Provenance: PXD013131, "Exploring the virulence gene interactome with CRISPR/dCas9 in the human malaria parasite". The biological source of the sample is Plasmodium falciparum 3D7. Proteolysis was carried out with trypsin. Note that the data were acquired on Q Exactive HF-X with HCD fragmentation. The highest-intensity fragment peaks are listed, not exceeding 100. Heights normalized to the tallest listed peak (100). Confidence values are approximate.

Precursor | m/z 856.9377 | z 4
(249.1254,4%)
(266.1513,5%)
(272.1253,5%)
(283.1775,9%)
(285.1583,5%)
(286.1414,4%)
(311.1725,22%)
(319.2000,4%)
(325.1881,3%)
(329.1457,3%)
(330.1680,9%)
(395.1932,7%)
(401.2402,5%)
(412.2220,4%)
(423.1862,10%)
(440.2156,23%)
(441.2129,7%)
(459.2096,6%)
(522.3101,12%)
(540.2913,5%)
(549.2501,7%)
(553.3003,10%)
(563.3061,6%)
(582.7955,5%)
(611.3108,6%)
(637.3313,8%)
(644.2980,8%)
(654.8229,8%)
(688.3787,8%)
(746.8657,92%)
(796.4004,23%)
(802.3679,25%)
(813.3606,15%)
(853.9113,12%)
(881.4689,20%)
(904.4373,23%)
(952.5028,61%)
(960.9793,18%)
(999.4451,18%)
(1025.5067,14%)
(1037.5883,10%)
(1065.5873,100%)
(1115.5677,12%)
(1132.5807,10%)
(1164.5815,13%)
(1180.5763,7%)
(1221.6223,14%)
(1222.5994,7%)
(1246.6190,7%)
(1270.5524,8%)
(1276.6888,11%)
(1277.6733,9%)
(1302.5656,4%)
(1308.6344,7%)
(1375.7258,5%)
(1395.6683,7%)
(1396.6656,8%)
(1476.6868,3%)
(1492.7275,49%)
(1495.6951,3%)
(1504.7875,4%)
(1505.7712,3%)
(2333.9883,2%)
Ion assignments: 1065.5873 is b10, 746.8657 is y14²⁺, 952.5028 is b9, 1492.7275 is y14, 440.2156 is internal-PNVE, 796.4004 is y15²⁺, 904.4373 is y17²⁺, 311.1725 is internal-PNV, 881.4689 is b8, 960.9793 is y18²⁺, 1025.5067 is y19²⁺, 1221.6223 is y11, 1164.5815 is y10, 853.9113 is y16²⁺, 522.3101 is y4, 1276.6888 is b12, 1037.5883 is a10, 553.3003 is internal-PNVEL, 330.1680 is internal-LTD, 1396.6656 is y13+i, 637.3313 is y5, 688.3787 is b13²⁺, 654.8229 is y12²⁺, 1395.6683 is y13, 1180.5763 is y22²⁺, 1308.6344 is y12, 459.2096 is internal-ELTD, 611.3108 is y11²⁺, 272.1253 is internal-PSS, 582.7955 is y10²⁺, 285.1583 is b3, 249.1254 is internal-TF, 1504.7875 is b14, 329.1457 is internal-PSSG, 325.1881 is internal-LPN
Possible identities:
  VNALQHFAALPNVELTDVPSSGPMGNKDTFVR (prob. 99%)
Monoisotopic mass: 3423.7245 Da | Precursor error: -0.8 ppm | Bond coverage: 17 of 31 | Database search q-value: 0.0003 | Protein: Glideosome-associated protein 50 (GAP50, Q8I2X3) | Protein positions: 338-369 | Taxon: Plasmodium falciparum